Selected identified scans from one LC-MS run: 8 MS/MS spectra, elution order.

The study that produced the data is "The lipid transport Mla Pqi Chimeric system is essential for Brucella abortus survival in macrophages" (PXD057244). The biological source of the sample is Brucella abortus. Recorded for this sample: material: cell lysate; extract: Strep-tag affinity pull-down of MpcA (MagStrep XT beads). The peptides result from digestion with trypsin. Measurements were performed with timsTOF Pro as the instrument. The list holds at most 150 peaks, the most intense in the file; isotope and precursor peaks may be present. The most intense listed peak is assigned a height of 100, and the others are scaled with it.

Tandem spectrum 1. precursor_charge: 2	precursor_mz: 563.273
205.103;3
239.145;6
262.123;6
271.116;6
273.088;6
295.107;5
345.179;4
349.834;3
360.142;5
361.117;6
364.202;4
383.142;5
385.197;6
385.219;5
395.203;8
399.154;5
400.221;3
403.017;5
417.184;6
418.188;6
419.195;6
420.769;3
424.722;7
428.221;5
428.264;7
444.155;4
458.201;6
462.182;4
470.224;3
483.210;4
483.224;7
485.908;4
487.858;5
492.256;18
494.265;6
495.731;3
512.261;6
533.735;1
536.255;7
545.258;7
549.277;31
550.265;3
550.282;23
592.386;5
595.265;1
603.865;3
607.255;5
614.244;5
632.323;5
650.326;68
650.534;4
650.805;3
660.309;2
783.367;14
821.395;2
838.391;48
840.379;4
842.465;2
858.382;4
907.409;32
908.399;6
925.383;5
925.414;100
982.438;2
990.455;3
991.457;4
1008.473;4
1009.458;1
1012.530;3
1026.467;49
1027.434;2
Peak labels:
395.203,y3
492.256,y4
549.277,y5
650.326,y6
838.391,y8
925.414,y9
1026.467,y10
345.179,b4
907.409,y9-H2O
908.399,y9-NH3
419.195,int(TGPY)
550.282,y5 M+1
Peptide call: VTSGMTGPYGR
Probability: 0.99
Modifications: none
Chemical formula: C47H76N14O16S
Calculated monoisotopic mass: 1124.5284 Da
Order not shown by the fragments: Y9-R11

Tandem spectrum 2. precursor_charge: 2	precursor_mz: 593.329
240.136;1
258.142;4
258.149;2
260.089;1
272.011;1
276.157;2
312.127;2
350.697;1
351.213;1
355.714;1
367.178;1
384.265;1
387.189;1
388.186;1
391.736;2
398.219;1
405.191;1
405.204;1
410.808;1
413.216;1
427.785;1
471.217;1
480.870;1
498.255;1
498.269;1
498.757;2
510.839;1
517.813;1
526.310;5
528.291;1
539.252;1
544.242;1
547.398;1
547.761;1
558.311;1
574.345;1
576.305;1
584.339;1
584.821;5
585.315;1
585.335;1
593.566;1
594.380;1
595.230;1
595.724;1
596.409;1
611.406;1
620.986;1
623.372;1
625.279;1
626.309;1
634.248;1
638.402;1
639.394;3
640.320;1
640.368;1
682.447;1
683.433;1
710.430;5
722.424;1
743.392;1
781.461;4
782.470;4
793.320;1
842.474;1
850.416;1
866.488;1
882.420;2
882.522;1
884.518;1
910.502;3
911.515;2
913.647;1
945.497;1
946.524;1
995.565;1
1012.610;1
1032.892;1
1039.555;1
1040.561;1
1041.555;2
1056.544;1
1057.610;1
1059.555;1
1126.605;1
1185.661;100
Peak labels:
276.157,y2
405.204,y3
526.310,b5
639.394,b6
710.430,b7
355.714,b7^2+
781.461,b8
910.502,b9
1039.555,b10
258.142,y2-H2O
387.189,y3-H2O
584.339,prec-H2O^2+
584.821,prec-NH3^2+
1185.661,prec
782.470,b8 M+1
1040.561,b10 M+1
Peptide call: RAANILAAEEK
Probability: 0.90
Modifications: none
Chemical formula: C50H88N16O17
Calculated monoisotopic mass: 1184.6513 Da
Order not shown by the fragments: R1-I5

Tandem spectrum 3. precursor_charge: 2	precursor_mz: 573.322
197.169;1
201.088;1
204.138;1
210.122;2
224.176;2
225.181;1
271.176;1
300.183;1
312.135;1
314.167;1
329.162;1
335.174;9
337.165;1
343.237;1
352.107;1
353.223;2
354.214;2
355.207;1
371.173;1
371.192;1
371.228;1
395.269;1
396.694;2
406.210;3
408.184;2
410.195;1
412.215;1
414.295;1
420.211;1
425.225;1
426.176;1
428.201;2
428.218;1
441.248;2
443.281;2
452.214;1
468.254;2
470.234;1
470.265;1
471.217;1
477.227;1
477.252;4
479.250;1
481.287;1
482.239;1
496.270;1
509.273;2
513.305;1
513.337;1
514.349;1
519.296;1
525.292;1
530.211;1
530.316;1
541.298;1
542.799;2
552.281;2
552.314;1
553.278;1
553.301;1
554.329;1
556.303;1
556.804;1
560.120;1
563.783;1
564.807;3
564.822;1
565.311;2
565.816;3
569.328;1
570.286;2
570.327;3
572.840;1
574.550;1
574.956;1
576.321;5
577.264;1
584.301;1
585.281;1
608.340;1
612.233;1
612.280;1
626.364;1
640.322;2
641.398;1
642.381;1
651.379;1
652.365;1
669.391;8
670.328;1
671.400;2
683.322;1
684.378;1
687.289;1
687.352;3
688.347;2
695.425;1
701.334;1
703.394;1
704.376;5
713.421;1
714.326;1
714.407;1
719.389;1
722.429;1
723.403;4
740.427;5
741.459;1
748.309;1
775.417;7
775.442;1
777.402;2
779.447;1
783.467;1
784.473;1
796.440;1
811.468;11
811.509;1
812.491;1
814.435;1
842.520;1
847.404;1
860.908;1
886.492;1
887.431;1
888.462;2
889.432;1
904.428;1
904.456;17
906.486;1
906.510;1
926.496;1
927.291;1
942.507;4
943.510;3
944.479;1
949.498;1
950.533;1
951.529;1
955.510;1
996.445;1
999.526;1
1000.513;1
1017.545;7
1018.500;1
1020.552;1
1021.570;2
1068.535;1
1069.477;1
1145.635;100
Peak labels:
204.138,y2
335.174,y3
406.210,y4
477.252,y5
576.321,y6
704.376,y7
775.417,y8
904.456,y9
1017.545,y10
509.273,y10^2+
371.228,b3
570.327,b5
669.391,b6
740.427,b7
811.468,b8
942.507,b9
999.526,b10
687.352,y7-NH3
887.431,y9-NH3
1000.513,y10-NH3
224.176,b2-H2O
353.223,b3-H2O
552.314,b5-H2O
553.301,b5-NH3
651.379,b6-H2O
652.365,b6-NH3
722.429,b7-H2O
723.403,b7-NH3
343.237,a3
641.398,a6
783.467,a8
564.807,prec-NH3^2+
1145.635,prec
565.311,prec-NH3^2+ M+1
784.473,a8 M+1
943.510,b9 M+1
Peptide call: KLEAQVAAMGK
Probability: 0.99
Modifications: none
Chemical formula: C49H88N14O15S
Calculated monoisotopic mass: 1144.6274 Da
Order not shown by the fragments: none

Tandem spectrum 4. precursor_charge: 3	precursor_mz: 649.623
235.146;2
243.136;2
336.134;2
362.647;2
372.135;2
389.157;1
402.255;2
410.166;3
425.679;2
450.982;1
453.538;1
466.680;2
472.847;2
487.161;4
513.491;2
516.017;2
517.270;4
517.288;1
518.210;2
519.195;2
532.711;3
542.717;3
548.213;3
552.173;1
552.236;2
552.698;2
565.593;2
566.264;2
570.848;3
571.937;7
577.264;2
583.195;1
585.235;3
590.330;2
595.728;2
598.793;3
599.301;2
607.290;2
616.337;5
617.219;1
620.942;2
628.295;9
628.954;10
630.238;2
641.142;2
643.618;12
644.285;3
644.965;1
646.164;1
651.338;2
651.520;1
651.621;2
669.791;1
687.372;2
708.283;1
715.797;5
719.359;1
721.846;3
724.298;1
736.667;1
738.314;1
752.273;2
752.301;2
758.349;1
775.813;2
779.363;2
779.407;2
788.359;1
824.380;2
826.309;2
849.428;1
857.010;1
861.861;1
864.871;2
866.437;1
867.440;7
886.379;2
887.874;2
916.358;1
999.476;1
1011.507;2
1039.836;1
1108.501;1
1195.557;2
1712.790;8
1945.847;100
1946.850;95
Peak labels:
517.270,y4
616.337,y5
779.407,y6
866.437,y7
1195.557,y10
788.359,y13^2+
1712.790,y14
372.135,b3
487.161,b4
752.273,b6
715.797,b12^2+
721.846,y12-H2O^2+
779.363,y13-H2O^2+
886.379,b8-CH4SO
466.680,b8-H2O^2+
643.618,prec-H2O^3+
1946.850,prec
Peptide call: SM(+15.99)HDQHPTMSYVDLNR
Probability: 0.90
Modifications: oxidation on M2
Chemical formula: C80H123N25O28S2
Calculated monoisotopic mass: 1945.8411 Da
Order not shown by the fragments: S1-M2, Q5-H6, P7-M9, D13-R16

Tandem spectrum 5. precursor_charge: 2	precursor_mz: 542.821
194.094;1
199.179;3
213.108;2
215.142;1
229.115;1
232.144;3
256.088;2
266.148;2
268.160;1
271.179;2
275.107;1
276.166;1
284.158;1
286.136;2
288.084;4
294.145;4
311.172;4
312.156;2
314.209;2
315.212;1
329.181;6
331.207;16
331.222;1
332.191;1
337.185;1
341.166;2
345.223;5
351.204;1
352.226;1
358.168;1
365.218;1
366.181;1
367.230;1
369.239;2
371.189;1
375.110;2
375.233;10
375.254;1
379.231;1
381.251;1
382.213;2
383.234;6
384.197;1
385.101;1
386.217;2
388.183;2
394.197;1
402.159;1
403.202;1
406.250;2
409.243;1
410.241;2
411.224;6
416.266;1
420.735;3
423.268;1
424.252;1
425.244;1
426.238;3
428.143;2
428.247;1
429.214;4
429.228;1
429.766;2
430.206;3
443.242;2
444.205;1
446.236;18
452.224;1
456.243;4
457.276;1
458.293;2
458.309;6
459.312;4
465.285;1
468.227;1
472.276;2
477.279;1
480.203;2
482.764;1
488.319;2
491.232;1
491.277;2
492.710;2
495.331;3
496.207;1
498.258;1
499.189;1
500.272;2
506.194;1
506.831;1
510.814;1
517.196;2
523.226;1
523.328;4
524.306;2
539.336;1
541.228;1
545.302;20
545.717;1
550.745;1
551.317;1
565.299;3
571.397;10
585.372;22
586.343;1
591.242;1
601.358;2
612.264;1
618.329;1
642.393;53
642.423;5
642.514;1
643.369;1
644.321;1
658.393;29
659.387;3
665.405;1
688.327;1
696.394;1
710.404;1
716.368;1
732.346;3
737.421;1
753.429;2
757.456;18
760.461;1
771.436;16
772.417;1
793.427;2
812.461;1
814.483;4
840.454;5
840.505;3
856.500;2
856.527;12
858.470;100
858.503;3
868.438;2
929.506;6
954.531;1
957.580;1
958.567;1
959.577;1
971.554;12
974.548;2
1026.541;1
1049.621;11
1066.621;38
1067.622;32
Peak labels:
276.166,y2
375.233,y3
488.319,y4
585.372,y5
642.393,y6
771.436,y7
386.217,y7^2+
858.470,y8
971.554,y9
314.209,b3
500.272,b5
710.404,b7
753.429,y7-H2O
840.454,y8-H2O
420.735,y8-H2O^2+
954.531,y9-NH3
477.279,y9-H2O^2+
425.244,b4-H2O
199.179,a2
472.276,a5
Peptide call: LLSEGPIVTR
Probability: 0.99
Modifications: none
Chemical formula: C48H85N13O15
Calculated monoisotopic mass: 1083.6288 Da
Order not shown by the fragments: T9-R10

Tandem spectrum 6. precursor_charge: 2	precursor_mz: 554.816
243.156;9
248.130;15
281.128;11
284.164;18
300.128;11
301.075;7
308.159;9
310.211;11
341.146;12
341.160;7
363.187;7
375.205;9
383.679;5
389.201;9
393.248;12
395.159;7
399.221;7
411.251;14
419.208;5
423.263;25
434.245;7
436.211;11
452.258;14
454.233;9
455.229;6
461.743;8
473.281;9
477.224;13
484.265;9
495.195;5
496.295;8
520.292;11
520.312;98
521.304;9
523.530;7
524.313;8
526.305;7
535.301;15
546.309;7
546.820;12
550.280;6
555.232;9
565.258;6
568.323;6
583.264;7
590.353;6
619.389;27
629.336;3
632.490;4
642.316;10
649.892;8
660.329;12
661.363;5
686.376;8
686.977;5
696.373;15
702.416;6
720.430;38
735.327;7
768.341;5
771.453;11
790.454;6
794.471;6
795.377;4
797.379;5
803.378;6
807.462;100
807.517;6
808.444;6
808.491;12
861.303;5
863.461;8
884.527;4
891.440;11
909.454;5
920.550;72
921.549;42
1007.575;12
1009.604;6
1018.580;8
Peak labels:
423.263,y3
520.312,y4
619.389,y5
720.430,y6
807.462,y7
920.550,y8
1007.575,y9
389.201,b4
686.376,b7
702.416,y6-H2O
452.258,y8-NH3^2+
284.164,b3-H2O
546.309,prec-NH3^2+
310.211,int(VPL)
921.549,y8 M+1
Peptide call: TSLSTVPLYK
Probability: 0.99
Modifications: none
Chemical formula: C51H85N11O16
Calculated monoisotopic mass: 1107.6176 Da
Order not shown by the fragments: L8-K10

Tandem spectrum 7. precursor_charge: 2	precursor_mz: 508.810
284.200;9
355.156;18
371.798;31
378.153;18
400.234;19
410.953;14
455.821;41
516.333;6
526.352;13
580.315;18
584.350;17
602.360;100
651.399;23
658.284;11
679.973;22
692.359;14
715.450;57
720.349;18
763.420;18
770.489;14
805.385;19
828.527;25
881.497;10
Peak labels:
602.360,y5
715.450,y6
828.527,y7
584.350,y5-H2O
Peptide call: STLISLVQR
Probability: 0.90
Modifications: none
Chemical formula: C44H81N13O14
Calculated monoisotopic mass: 1015.6026 Da
Order not shown by the fragments: S1-T2, S5-R9

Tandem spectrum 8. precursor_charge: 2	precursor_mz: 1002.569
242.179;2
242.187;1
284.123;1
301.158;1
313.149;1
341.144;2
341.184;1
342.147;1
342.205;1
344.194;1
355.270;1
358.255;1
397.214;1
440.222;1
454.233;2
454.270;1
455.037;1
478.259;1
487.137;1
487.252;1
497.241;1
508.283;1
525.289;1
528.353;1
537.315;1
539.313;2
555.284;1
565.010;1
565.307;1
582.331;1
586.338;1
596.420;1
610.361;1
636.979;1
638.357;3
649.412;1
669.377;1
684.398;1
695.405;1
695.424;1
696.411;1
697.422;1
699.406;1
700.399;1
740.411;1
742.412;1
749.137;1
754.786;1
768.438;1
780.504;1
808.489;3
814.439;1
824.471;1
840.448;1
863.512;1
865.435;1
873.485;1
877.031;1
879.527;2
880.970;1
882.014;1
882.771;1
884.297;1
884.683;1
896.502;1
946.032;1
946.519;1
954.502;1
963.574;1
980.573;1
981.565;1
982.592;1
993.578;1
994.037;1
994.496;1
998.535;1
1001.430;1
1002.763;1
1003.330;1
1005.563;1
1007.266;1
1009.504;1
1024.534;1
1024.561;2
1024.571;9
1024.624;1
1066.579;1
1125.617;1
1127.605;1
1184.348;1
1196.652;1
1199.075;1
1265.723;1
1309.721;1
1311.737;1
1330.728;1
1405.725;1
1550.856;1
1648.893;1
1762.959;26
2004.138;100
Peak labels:
487.252,y4
699.406,y6
814.439,y7
1024.571,y9
1125.617,y10
1196.652,y11
1309.721,y12
740.411,y14^2+
1550.856,y15
1762.959,y17
946.032,y18^2+
242.187,b2
454.270,b4
582.331,b6
695.405,b7
808.489,b8
879.527,b9
980.573,b10
539.313,b11^2+
341.184,y3-NH3
1648.893,y16-NH3
873.485,y17-NH3^2+
508.283,b5-NH3
565.307,b6-NH3
993.578,prec-H2O^2+
2004.138,prec
284.123,int(PDA)
341.144,int(ENP)
342.147,int(ENP) M+1
696.411,b7 M+1
Peptide call: LKPDAGILATPIDIVENPK
Probability: 0.90
Modifications: none
Chemical formula: C91H154N22O28
Calculated monoisotopic mass: 2003.1303 Da
Order not shown by the fragments: P3-D4, I14-V15, E16-K19